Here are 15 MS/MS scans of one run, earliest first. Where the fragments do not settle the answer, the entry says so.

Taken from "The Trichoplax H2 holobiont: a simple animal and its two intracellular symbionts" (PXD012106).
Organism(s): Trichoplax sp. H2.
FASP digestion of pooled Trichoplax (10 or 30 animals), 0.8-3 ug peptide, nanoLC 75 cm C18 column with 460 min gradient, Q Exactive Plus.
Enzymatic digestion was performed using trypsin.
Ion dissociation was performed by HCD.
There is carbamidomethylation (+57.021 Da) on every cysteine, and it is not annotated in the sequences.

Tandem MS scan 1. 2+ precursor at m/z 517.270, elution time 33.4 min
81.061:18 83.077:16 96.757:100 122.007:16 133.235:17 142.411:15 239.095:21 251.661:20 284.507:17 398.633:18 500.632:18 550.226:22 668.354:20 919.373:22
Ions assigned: 668.354 y5
Call: LDHTYKEK (prob. 60%)

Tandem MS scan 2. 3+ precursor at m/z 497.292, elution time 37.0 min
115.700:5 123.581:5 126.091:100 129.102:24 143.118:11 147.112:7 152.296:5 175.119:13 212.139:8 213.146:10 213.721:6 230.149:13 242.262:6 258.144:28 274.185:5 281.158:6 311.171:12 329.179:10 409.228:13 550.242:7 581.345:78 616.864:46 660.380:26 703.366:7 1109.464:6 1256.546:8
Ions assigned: no ion series assigned
Call: none found

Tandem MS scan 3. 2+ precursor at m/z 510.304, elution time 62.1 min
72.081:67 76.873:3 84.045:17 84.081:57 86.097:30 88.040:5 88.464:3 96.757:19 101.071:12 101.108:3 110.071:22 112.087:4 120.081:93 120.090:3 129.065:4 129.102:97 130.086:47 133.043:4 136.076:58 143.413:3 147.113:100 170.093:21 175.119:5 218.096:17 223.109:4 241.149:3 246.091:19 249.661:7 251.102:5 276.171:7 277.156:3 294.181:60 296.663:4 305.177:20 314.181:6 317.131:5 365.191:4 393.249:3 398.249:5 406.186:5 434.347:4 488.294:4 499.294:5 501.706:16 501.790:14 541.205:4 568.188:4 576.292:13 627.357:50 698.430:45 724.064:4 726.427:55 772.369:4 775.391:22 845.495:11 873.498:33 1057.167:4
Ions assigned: 147.113 y1; 294.181 y2; 393.249 y3; 398.249 b3; 499.294 b4; 627.357 b5; 314.181 b5++; 726.427 b6; 873.498 b7; 129.102 y1-H2O; 130.086 y1-NH3; 276.171 y2-H2O; 277.156 y2-NH3; 845.495 y7-H2O; 241.149 b4-H2O++; 305.177 b5-H2O++; 698.430 a6; 501.790 prec-NH3++; 72.081 imm. V; 84.045 imm. Q-NH3; 84.081 imm. K-NH3; 86.097 imm. L/I; 101.071 imm. Q; 101.108 imm. K; 112.087 imm. R-NH3; 120.081 imm. F
Call: RLQTQVFK (prob. 75%)

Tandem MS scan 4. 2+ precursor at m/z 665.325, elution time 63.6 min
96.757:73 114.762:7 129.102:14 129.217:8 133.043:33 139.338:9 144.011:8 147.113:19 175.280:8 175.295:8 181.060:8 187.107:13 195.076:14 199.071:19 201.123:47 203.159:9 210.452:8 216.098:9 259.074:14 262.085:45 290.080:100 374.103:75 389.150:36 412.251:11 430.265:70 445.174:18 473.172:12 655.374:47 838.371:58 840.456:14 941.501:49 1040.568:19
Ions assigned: no ion series assigned
Call: no peptide assigned

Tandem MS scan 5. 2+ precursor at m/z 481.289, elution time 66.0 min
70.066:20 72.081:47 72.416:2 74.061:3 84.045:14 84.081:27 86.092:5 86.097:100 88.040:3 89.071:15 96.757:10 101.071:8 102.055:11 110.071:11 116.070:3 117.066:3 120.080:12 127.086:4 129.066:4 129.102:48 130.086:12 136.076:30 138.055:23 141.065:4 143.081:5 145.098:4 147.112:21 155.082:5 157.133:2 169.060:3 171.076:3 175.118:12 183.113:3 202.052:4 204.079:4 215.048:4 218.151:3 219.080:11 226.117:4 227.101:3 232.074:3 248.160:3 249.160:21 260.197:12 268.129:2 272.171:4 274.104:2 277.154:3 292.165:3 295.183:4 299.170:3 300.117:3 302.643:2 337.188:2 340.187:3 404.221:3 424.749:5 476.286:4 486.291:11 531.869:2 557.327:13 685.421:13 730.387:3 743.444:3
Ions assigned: 147.112 y1; 260.197 y2; 486.291 y4; 557.327 y5; 685.421 y6; 424.749 y7++; 277.154 b2; 476.286 b4; 129.102 y1-H2O; 130.086 y1-NH3; 249.160 a2; 227.101 PE internal; 292.165 YK internal; 340.187 PEL internal; 70.066 imm. P; 84.045 imm. E-H2O; 84.081 imm. K-NH3; 86.097 imm. L/I; 102.055 imm. E; 136.076 imm. Y
Call: IYKAPELK (prob. 90%)
Monoisotopic mass: 960.5644 Da; From protein: Doublecortin domain-containing protein (TRIADDRAFT_54943, B3RTF1)

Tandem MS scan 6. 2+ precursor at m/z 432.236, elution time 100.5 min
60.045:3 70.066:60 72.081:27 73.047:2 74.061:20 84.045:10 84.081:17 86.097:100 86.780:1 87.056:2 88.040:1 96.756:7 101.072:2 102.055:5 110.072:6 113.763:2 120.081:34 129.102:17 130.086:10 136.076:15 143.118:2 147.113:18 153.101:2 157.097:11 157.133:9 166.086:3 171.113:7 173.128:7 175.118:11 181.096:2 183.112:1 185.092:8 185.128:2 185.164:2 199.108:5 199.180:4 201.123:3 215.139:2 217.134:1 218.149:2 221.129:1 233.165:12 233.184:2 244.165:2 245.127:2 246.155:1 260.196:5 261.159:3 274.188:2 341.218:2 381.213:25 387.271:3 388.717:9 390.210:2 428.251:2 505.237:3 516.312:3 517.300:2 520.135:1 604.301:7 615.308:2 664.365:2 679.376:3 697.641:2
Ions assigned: 175.118 y1; 274.188 y2; 387.271 y3; 516.312 y4; 679.376 y5; 388.717 y6++; 185.092 b2; 60.045 a1; 157.097 a2; 70.066 imm. P; 72.081 imm. V; 84.045 imm. E-H2O; 86.097 imm. L/I; 102.055 imm. E; 136.076 imm. Y
Call: SPYELVR (prob. 90%)
Monoisotopic mass: 862.4549 Da; From protein: Uncharacterized protein (TRIADDRAFT_63161, B3RI56)

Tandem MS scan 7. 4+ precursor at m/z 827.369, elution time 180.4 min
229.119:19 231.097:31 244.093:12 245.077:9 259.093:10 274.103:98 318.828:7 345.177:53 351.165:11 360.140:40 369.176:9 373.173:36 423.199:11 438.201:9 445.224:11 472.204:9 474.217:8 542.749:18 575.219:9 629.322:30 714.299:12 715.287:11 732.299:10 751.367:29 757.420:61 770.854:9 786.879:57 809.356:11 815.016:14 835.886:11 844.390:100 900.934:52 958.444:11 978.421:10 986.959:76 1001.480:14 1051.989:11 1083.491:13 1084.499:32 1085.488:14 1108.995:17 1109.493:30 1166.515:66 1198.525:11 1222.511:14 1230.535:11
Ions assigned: no ion series assigned
Call: no peptide assigned

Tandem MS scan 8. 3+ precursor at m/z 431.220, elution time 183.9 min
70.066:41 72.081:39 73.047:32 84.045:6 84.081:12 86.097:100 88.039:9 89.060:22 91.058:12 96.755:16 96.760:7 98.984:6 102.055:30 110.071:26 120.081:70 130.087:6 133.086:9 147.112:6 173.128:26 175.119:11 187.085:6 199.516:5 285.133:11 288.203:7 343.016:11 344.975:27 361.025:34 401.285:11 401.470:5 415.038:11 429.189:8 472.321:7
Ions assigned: 175.119 y1; 288.203 y2; 401.285 y3; 472.321 y4; 285.133 b2; 429.189 b4; 84.045 imm. E-H2O; 86.097 imm. L/I; 88.039 imm. D; 102.055 imm. E; 110.071 imm. H; 120.081 imm. F
Call: HFSGFDEAILR (prob. 85%)
Monoisotopic mass: 1290.6357 Da; From protein: T-complex protein 1 subunit theta (TRIADDRAFT_25783, B3RYD2)

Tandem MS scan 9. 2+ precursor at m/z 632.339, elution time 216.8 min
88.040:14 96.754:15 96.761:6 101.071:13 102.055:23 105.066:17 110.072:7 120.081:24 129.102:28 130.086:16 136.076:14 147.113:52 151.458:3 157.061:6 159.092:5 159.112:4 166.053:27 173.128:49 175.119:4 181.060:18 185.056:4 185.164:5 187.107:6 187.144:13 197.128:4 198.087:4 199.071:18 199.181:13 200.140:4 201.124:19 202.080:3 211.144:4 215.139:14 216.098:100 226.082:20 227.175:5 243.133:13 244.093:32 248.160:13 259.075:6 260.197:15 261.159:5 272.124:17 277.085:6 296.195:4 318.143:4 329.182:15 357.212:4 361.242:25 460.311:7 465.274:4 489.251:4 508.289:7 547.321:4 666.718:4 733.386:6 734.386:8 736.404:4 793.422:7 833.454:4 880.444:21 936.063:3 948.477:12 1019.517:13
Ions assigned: 147.113 y1; 260.197 y2; 793.422 y6; 201.124 b2; 357.212 b4; 129.102 y1-H2O; 130.086 y1-NH3; 173.128 a2; 136.076 imm. Y; 159.092 imm. W
Call: TVVGNPSYWLK (prob. 65%)

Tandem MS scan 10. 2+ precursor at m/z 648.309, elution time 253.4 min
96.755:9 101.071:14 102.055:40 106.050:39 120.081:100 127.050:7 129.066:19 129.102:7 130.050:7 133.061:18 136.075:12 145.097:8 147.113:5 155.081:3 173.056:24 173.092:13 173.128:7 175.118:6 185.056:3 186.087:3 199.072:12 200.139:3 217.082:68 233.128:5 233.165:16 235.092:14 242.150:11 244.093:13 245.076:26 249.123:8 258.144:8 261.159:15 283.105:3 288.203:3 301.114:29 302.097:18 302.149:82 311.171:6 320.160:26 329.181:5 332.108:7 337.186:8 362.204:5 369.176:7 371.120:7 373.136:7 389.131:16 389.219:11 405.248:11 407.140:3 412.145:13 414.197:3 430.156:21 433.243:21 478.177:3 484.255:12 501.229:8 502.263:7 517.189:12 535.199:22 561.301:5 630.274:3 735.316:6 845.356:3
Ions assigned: no ion series assigned
Call: unassigned

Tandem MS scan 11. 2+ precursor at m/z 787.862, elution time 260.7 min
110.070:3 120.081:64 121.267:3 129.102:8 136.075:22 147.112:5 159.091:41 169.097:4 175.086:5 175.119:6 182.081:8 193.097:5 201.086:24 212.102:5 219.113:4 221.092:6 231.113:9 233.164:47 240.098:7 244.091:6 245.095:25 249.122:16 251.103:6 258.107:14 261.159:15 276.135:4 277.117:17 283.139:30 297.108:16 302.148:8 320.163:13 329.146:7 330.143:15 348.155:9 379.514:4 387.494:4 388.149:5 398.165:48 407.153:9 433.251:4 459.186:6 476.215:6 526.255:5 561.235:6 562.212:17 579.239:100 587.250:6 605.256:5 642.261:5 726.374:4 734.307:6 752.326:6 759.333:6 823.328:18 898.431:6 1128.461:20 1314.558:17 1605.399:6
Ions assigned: no ion series assigned
Call: none found

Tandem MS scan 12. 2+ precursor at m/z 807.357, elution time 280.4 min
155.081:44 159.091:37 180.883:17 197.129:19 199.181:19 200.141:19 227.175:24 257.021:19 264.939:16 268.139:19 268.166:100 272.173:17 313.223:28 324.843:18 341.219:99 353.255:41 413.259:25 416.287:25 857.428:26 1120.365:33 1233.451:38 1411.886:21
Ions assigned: 272.173 y2
Call: HRHEQDHNCQPR (prob. 50%)

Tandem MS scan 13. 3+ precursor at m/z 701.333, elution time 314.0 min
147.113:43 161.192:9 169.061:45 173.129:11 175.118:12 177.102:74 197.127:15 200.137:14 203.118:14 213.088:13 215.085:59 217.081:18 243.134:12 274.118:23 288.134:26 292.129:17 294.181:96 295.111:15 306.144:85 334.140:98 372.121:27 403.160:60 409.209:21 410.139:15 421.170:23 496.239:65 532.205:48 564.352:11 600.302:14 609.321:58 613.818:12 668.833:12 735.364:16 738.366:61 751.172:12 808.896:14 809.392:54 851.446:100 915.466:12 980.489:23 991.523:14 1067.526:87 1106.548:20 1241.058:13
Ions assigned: no ion series assigned
Call: no peptide assigned

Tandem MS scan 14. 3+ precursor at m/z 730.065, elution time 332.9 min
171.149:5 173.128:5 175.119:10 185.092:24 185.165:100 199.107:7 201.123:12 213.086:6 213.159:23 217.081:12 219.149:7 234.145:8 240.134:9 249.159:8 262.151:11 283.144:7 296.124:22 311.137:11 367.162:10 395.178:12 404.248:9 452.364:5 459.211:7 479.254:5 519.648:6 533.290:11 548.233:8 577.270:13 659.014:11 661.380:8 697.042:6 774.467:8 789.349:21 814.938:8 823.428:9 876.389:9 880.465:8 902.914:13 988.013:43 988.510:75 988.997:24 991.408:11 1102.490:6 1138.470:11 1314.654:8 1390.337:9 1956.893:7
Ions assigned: no ion series assigned
Call: unassigned

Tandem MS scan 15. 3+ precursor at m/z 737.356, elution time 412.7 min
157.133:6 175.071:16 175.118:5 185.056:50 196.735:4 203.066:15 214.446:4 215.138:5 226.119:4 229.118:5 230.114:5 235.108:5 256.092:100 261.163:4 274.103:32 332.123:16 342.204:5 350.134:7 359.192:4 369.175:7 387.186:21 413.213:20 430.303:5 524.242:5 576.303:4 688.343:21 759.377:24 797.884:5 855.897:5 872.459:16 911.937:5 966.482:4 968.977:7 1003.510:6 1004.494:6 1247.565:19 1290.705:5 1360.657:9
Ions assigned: no ion series assigned
Call: unassigned